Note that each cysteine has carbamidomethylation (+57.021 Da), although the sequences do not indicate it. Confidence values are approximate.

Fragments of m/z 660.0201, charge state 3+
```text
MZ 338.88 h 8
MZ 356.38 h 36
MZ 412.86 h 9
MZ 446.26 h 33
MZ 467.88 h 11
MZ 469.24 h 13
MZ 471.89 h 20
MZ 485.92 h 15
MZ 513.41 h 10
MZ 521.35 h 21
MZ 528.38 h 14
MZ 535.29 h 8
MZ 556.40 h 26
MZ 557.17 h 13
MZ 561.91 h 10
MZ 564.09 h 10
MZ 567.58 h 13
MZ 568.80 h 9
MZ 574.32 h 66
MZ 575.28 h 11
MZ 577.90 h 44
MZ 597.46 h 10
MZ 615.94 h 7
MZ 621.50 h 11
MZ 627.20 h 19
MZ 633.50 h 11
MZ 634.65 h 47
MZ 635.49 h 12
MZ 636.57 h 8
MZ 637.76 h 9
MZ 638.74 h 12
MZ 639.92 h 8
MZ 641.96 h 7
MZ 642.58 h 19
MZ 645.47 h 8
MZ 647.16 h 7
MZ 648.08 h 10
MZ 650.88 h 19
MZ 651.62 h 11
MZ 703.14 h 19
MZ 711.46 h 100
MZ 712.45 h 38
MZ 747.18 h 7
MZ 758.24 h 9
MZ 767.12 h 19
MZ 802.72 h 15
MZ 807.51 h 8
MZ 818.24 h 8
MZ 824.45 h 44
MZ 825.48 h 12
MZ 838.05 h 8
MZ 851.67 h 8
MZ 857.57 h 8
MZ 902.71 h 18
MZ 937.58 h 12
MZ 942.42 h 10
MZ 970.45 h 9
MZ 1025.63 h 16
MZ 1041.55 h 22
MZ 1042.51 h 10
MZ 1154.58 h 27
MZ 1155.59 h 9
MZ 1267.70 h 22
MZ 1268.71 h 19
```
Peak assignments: 446.26 -> y4, 574.32 -> y5 +Q, 711.46 -> y6 +H, 356.38 -> y6(2+), 824.45 -> y7 +L, 937.58 -> y8 +L, 597.46 -> b5, 857.57 -> b7 +EM, 970.45 -> b8 +L, 485.92 -> b8(2+), 1041.55 -> b9 +A, 521.35 -> b9(2+), 1154.58 -> b10 +L, 577.90 -> b10(2+), 1267.70 -> b11 +L, 634.65 -> b11(2+), 703.14 -> b12(2+) +H, 767.12 -> b13(2+) +Q, 802.72 -> b14(2+) +A, 838.05 -> b15(2+) +A, 902.71 -> b16(2+) +E, 807.51 -> y7-NH3, 469.24 -> y8(2+) or b12(3+), 556.40 -> y14(3+) or y5-H2O, 627.20 -> y11(2+) or y16(3+), 575.28 -> y5 13C, 712.45 -> y6 13C, 825.48 -> y7 13C, 1042.51 -> b9 13C, 1155.59 -> b10 13C, 1268.71 -> b11 13C
Likeliest peptide: VPDREEMLALLHQAAER [0.99]
Calculated mass: 1977.0102 Da
Share of listed intensity explained: 68%
Cleavages seen: 11 of 16
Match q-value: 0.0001
Neutral mass: 1977.038 Da
Order not fixed by the main ion series: V1-E5, E6-M7

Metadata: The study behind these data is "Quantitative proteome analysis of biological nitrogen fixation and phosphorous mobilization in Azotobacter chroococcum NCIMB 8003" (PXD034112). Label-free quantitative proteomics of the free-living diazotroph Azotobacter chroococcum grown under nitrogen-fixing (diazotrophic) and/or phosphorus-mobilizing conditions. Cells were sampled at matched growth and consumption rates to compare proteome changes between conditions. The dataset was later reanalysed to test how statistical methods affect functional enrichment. The sample: organism: Azotobacter chroococcum; strain: NCIMB 8003; material: cells. Peptides were generated by digestion with trypsin. Instrument and fragmentation method: Orbitrap Fusion, CID. Fragment tolerance: 0.5 m/z.